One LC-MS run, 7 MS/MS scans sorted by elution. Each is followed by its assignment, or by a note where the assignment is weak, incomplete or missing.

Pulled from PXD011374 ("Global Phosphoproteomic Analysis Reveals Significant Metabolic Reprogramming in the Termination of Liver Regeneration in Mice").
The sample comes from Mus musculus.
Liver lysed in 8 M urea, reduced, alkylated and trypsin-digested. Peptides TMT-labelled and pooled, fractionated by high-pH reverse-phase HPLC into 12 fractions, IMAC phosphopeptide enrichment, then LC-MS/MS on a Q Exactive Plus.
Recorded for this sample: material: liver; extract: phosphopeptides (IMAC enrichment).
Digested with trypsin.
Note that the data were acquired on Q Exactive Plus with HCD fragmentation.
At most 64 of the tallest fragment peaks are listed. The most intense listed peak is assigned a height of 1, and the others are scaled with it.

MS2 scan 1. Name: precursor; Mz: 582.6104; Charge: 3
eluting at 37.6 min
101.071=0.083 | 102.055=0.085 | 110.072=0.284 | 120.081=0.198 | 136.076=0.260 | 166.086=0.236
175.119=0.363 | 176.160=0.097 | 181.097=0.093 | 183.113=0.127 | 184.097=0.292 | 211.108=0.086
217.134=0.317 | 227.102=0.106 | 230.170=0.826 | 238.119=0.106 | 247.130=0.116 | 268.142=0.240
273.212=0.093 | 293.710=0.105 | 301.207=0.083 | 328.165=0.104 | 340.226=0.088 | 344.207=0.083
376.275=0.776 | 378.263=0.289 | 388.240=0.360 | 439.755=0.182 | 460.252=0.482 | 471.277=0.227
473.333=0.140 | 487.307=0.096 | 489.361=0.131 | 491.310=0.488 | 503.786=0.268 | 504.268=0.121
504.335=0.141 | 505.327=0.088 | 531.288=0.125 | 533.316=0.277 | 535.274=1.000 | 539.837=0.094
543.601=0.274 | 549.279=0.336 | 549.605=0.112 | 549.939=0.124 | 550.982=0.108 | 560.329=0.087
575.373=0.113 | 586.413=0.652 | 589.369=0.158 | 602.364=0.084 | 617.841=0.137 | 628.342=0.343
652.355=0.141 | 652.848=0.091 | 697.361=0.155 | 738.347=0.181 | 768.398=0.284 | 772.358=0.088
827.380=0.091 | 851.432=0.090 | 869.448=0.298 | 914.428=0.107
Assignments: 175.12 y1 +R | 460.25 y4 +PST | 531.29 y5 +A | 628.34 y6 +P | 388.24 b2 +(tmt)-SA | 535.27 b3 +M(ox) | 697.36 y7-H3PO4 | 768.40 y8-H3PO4 | 869.45 y9-H3PO4 | 471.28 b3-CH4SO | 120.08 imm. F | 230.17 whole tag
First choice: (tmt)-SAM(ox)PFTAS(ph)PAPSTR, probability 0.98

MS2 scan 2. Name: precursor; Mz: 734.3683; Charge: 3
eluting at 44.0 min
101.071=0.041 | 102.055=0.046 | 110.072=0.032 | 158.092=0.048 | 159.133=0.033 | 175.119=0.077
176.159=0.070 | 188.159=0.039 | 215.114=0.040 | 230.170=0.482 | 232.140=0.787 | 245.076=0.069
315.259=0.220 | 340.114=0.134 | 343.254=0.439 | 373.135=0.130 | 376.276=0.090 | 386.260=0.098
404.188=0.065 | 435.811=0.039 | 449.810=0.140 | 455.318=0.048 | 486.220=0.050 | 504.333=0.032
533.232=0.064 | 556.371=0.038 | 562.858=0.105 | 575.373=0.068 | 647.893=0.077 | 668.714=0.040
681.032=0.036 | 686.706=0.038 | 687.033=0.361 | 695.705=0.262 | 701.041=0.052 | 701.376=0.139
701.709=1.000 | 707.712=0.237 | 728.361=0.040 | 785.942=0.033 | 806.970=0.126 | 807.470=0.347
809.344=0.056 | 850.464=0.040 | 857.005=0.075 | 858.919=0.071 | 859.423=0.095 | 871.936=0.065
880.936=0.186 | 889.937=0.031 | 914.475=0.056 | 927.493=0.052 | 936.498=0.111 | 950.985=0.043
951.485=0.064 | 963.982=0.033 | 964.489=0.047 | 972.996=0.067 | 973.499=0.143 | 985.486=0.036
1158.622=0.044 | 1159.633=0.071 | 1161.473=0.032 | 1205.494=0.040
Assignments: 175.12 y1 +R | 232.14 y2 +G | 404.19 y4 +GD | 533.23 y5 +E | 809.34 y7 +FE | 343.25 b1 +(tmt)-L | 449.81 b4²⁺ +PTK(tmt) | 562.86 b6²⁺ +PE | 985.49 b13²⁺ | 158.09 y1-NH3 | 215.11 y2-NH3 | 880.94 y14-H3PO4²⁺ | 647.89 b8-H3PO4²⁺ | 785.94 b10-H3PO4²⁺ | 850.46 b11-H3PO4²⁺ | 936.50 b13-H3PO4²⁺ | 315.26 a1 | 701.71 prec-H3PO4³⁺ | 728.36 prec-H2O³⁺ | 455.32 internal-K(tmt)P | 102.06 imm. E | 230.17 whole tag
First choice: (tmt)-LPTK(tmt)PETS(ph)FEEGDGR, probability 0.70 or (tmt)-LPTK(tmt)PET(ph)SFEEGDGR, probability 0.25
Positional isomers that this scan does not fully resolve.

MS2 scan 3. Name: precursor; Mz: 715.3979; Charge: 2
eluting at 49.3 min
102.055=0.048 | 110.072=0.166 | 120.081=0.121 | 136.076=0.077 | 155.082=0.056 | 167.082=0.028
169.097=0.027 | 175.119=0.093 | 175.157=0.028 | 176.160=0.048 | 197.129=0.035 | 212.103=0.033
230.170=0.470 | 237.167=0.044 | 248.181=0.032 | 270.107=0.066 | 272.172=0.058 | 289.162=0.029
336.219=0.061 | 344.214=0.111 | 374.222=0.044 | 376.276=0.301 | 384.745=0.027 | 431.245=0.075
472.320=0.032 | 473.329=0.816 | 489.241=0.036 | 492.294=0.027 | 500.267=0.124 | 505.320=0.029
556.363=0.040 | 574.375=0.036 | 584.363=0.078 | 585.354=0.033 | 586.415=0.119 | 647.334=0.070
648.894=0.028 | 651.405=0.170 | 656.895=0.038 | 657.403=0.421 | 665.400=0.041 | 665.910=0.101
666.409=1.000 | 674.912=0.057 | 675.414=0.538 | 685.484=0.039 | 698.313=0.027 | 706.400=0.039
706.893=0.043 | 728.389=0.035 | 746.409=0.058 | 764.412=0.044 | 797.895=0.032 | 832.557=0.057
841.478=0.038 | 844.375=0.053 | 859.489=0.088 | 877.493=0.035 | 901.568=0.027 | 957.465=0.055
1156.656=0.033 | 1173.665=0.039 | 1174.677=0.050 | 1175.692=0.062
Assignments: 376.28 y1 +K(tmt) | 473.33 y2 +P | 586.42 y3 +L | 685.48 y4 +V | 832.56 y5 +F | 344.21 b1 +(tmt)-N | 431.25 b2 +S | 844.38 b5 +S(ph)FV | 957.47 b6 +L | 901.57 y6-H3PO4 | 500.27 b3-H3PO4 | 647.33 b4-H3PO4 | 746.41 b5-H3PO4 | 859.49 b6-H3PO4 | 666.41 prec-H3PO4²⁺ | 120.08 imm. F | 230.17 whole tag
First choice: (tmt)-NSS(ph)FVLPK(tmt), probability 0.98

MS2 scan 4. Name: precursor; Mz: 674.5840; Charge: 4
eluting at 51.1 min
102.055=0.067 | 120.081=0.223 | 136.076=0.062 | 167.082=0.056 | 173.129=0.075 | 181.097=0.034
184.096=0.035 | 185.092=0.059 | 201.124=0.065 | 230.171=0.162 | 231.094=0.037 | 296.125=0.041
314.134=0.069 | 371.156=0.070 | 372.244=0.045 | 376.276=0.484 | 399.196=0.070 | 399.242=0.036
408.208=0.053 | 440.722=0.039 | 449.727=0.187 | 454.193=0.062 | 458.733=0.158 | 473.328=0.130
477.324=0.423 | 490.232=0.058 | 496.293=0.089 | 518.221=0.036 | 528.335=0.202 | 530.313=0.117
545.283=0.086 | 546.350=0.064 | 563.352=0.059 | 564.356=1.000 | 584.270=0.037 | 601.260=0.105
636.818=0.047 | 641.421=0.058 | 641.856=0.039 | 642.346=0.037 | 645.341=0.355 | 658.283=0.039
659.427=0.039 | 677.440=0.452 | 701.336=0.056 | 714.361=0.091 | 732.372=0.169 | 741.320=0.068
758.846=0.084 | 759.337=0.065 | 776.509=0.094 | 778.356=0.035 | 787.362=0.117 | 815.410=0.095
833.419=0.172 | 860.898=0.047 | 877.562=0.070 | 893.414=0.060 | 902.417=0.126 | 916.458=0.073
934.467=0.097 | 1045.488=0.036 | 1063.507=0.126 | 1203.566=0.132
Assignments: 376.28 y1 +K(tmt) | 477.32 y2 +T | 564.36 y3 +S | 677.44 y4 +L | 776.51 y5 +V | 877.56 y6 +T | 372.24 b2 +(tmt)-AA | 530.31 b4 +SA | 645.34 b5 +D | 732.37 b6 +S | 833.42 b7 +T | 934.47 b8 +T | 1063.51 b9 +E | 546.35 y3-H2O | 659.43 y4-H2O | 714.36 b6-H2O | 815.41 b7-H2O | 916.46 b8-H2O | 1203.57 b11-H3PO4 | 173.13 internal-TV-CO | 201.12 internal-TV | 296.13 internal-PTD-H2O | 314.13 internal-PTD | 371.16 internal-PTDG | 518.22 internal-PTDGF | 102.06 imm. E | 120.08 imm. F | 230.17 whole tag
First choice: (tmt)-AASADSTTEGT(ph)PTDGFTVLSTK(tmt), probability 0.90 or (tmt)-AASADSTTEGTPT(ph)DGFTVLSTK(tmt), probability 0.05
Positional isomers that this scan does not fully resolve.

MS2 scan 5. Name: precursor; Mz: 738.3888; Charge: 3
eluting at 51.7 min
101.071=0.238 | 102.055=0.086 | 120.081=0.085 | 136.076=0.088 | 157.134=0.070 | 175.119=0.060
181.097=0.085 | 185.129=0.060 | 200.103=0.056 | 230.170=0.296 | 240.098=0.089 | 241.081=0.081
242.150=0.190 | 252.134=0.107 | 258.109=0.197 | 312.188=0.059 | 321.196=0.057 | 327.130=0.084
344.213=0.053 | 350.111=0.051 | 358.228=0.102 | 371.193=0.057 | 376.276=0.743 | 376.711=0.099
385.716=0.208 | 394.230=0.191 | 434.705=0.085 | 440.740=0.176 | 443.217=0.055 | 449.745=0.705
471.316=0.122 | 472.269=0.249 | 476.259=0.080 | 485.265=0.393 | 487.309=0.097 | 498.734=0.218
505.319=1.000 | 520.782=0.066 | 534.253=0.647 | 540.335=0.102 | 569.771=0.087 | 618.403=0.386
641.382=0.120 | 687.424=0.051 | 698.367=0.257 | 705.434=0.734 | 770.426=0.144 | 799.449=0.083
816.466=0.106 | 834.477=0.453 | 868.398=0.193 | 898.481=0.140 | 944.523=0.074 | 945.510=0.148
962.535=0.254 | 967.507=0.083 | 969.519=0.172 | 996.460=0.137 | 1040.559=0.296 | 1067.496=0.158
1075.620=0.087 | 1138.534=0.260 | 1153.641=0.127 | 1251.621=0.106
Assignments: 376.28 y1 +K(tmt) | 505.32 y2 +E | 618.40 y3 +L | 705.43 y4 +S | 834.48 y5 +E | 962.54 y6 +Q | 1075.62 y7 +L | 358.23 b1 +(tmt)-Q | 471.32 b2 +L | 868.40 b5 +S(ph)TE | 996.46 b6 +Q | 1067.50 b7 +A | 1138.53 b8 +A | 1251.62 b9 +L | 487.31 y2-H2O | 687.42 y4-H2O | 344.21 y4-H2O²⁺ | 816.47 y5-H2O | 944.52 y6-H2O | 945.51 y6-NH3 | 540.34 b3-H3PO4 | 641.38 b4-H3PO4 | 770.43 b5-H3PO4 | 898.48 b6-H3PO4 | 969.52 b7-H3PO4 | 1040.56 b8-H3PO4 | 1153.64 b9-H3PO4 | 157.13 internal-AL-CO | 185.13 internal-AL | 200.10 internal-QA | 240.10 internal-EQ-H2O | 242.15 internal-LQ | 258.11 internal-EQ | 371.19 internal-LQE | 101.07 imm. Q | 102.06 imm. E | 230.17 whole tag
First choice: (tmt)-QLS(ph)TEQAALQESLEK(tmt), probability 0.95 or (tmt)-QLST(ph)EQAALQESLEK(tmt), probability 0.05
Positional isomers that this scan does not fully resolve.

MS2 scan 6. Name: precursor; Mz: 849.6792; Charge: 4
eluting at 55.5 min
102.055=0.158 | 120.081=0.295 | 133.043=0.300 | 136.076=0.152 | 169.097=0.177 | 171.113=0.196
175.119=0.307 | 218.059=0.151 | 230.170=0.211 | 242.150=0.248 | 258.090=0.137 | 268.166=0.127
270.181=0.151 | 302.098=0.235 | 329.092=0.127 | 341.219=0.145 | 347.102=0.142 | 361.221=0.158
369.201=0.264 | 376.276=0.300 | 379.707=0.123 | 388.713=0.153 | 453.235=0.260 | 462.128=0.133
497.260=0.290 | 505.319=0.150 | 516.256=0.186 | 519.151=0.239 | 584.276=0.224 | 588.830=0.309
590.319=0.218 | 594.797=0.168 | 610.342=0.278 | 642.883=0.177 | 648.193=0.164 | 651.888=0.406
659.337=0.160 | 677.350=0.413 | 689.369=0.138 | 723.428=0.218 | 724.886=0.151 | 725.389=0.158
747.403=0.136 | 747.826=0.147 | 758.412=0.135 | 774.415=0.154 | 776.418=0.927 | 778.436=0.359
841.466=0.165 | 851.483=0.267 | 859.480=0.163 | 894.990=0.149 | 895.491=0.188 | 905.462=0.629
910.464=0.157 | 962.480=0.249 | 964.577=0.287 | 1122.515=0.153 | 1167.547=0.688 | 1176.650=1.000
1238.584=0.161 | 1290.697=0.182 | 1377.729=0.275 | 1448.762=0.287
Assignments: 175.12 y1 +R | 369.20 y3 +GH | 497.26 y4 +Q | 610.34 y5 +L | 723.43 y6 +L | 851.48 y7 +Q | 964.58 y8 +L | 1176.65 y10 +PD | 588.83 y10²⁺ | 1290.70 y11 +N | 1377.73 y12 +S | 689.37 y12²⁺ | 1448.76 y13 +A | 724.89 y13²⁺ | 774.42 y14²⁺ +V | 859.48 y16²⁺ +GL | 894.99 y17²⁺ +A | 590.32 b3 +(tmt)-M(ox)VN | 677.35 b4 +S | 776.42 b5 +V | 905.46 b6 +E | 962.48 b7 +G | 1122.52 b8 +C(cam) | 659.34 b4-H2O | 758.41 b5-H2O | 841.47 b6-CH4SO | 171.11 internal-GL | 218.06 internal-GC(cam) | 242.15 internal-LQ | 270.18 internal-GLV | 302.10 internal-ADD | 329.09 internal-EGC(cam)-H2O | 341.22 internal-AGLV | 347.10 internal-EGC(cam) | 462.13 internal-C(cam)ADD | 102.06 imm. E | 133.04 imm. C(cam) | 230.17 whole tag | 725.39 y13²⁺ iso1 | 895.49 y17²⁺ iso1
First choice: (tmt)-M(ox)VNSVEGC(cam)ADDALAGLVASNPDLQLLQGHR, probability 0.99

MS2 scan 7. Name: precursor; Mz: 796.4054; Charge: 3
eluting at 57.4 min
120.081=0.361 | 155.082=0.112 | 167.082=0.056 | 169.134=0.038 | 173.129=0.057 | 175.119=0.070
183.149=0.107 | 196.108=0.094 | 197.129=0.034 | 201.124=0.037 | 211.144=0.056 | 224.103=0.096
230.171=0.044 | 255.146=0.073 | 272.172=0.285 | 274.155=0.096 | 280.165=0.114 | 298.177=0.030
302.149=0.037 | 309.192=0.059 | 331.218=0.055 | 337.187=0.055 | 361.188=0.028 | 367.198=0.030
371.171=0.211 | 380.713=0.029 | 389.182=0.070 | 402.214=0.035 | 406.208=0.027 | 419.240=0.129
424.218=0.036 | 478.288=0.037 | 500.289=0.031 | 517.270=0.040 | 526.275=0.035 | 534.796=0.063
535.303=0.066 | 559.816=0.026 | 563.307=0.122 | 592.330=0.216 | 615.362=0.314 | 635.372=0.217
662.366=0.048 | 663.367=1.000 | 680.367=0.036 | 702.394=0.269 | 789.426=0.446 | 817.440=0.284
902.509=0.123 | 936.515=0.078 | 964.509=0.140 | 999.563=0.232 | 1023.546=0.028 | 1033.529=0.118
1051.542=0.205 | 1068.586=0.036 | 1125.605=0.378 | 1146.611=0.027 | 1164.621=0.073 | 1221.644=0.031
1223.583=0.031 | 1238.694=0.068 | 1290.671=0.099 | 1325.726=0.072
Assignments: 175.12 y1 +R | 272.17 y2 +P | 419.24 y3 +F | 615.36 y5 +PV | 702.39 y6 +S | 789.43 y7 +S | 902.51 y8 +L | 999.56 y9 +P | 500.29 y9²⁺ | 1223.58 y11 +GS(ph) | 331.22 b1 +(tmt)-T | 478.29 b2 +F | 535.30 b3 +G | 592.33 b4 +G | 663.37 b5 +A | 817.44 b7 +PG | 964.51 b8 +F | 1051.54 b9 +S | 1164.62 b10 +L | 1221.64 b11 +G | 255.15 y2-NH3 | 402.21 y3-NH3 | 1068.59 y10-H3PO4 | 534.80 y10-H3PO4²⁺ | 1125.61 y11-H3PO4 | 563.31 y11-H3PO4²⁺ | 1238.69 y12-H3PO4 | 1325.73 y13-H3PO4 | 1033.53 b9-H2O | 1146.61 b10-H2O | 1290.67 b12-H3PO4 | 635.37 a5 | 936.52 a8 | 1023.55 a9 | 155.08 internal-PG | 169.13 internal-PV-CO | 173.13 internal-SL-CO | 183.15 internal-PL-CO | 197.13 internal-PV | 201.12 internal-SL | 211.14 internal-PL | 280.17 internal-PLS-H2O | 298.18 internal-PLS | 302.15 internal-PGF | 389.18 internal-PGFS | 120.08 imm. F | 230.17 whole tag
First choice: (tmt)-TFGGAPGFSLGS(ph)PLSSPVFPR, probability 0.99